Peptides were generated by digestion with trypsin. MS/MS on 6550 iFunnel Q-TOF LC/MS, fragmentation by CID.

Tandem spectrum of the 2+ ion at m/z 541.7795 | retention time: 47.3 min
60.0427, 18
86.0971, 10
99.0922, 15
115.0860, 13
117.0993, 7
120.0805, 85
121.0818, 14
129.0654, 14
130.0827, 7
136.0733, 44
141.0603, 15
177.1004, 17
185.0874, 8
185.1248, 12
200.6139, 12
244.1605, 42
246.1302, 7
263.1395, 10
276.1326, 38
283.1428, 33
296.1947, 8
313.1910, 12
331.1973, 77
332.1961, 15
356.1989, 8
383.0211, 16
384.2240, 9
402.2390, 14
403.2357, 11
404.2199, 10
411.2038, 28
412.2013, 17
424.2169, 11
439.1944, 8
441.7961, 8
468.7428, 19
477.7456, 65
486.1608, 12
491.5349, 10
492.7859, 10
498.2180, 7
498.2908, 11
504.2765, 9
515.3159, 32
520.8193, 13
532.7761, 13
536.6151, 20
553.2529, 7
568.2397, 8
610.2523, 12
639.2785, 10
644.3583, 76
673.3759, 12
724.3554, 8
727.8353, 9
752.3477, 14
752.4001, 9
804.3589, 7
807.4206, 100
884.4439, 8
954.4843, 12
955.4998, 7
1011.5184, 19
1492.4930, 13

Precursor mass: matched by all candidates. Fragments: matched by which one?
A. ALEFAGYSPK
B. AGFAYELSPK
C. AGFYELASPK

C. Per candidate, the matched b and y ions number 4 for A, 10 for B and 14 for C.

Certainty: 0.99
Fragment assignments:
mz,ion
86.0971,immonium L/I
120.0805,immonium F
129.0654,b2+
136.0733,immonium Y
276.1326,b3+
313.1910,y3-H2O+
331.1973,y3+
384.2240,y4-H2O+
402.2390,y4+
404.2199,y7++
411.2038,a4+
439.1944,b4+
468.7428,y8-H2O++
477.7456,y8++
498.2908,y5-NH3+
515.3159,y5+
532.7761,precursor-H2O++
568.2397,b5+
644.3583,y6+
752.3477,b7+
807.4206,y7+
954.4843,y8+
1011.5184,y9+